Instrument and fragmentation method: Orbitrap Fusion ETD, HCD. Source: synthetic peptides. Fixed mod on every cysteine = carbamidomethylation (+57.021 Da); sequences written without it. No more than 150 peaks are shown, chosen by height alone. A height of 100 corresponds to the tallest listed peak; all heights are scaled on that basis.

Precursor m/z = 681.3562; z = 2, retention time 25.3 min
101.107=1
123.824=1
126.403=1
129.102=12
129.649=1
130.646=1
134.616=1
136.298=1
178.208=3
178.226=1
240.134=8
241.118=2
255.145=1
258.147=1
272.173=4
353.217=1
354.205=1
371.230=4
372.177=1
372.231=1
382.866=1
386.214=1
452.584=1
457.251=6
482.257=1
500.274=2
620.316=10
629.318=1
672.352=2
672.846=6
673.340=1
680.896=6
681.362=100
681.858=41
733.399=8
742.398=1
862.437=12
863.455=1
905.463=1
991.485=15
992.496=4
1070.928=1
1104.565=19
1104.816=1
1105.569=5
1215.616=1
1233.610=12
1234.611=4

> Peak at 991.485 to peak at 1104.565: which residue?
Taking the difference yields 113.080, in agreement with leucine or isoleucine (L/I), residue mass 113.084.

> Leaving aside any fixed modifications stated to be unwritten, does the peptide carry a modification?
No modification to report.

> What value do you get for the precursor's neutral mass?
1360.698 Da, found by subtracting 1.00728 from the m/z and multiplying the difference by 2.

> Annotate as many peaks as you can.
681.362 -> p²⁺ | 681.858 -> p²⁺+i | 1104.565 -> y9 | 991.485 -> y8 | 1233.610 -> y10 | 862.437 -> y7 | 620.316 -> y5 | 240.134 -> b2-H2O | 733.399 -> y6 | 457.251 -> y4 | 672.846 -> p-NH3²⁺ | 1105.569 -> y9+i | 371.230 -> b3 | 272.173 -> y2 | 1234.611 -> y10+i | 992.496 -> y8+i | 672.352 -> p-H2O²⁺ | 500.274 -> b4 | 241.118 -> b2-NH3 | 372.177 -> internal-EIE | 742.398 -> b6 | 255.145 -> y2-NH3 | 386.214 -> y3 | 258.147 -> b2 | 905.463 -> b7 | 1215.616 -> y10-H2O | 101.107 -> a1 | 353.217 -> b3-H2O | 629.318 -> b5 | 482.257 -> b4-H2O | 372.231 -> b3+i | 354.205 -> b3-NH3

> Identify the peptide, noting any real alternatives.
1) KEIEELYANPR (confidence 0.99)

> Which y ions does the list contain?
y2, y3, y4, y5, y6, y7, y8, y9 and y10.

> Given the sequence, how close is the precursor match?
The m/z should be 681.3566 in theory, so the error is -0.6 ppm.

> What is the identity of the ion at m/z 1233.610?
The peak at m/z 1233.610 is assigned to y10, which represents the last 10 residues (EIEELYANPR), charge 1+.

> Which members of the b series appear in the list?
b2, b3, b4, b5, b6 and b7.